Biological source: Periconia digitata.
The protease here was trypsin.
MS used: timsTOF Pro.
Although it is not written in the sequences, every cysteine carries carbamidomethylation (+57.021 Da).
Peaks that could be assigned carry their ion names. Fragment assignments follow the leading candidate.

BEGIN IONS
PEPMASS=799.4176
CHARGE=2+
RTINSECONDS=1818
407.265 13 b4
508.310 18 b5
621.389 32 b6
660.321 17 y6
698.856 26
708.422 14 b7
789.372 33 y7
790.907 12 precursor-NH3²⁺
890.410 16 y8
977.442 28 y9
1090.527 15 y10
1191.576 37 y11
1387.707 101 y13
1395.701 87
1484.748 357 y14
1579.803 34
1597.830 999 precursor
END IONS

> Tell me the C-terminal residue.
R, that is, arginine.

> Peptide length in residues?
15 residues long.

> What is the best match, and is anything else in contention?
LPPVTLSTEAIGDER - 0.99

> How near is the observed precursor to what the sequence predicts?
Computed m/z 799.4252, giving -9.5 ppm error.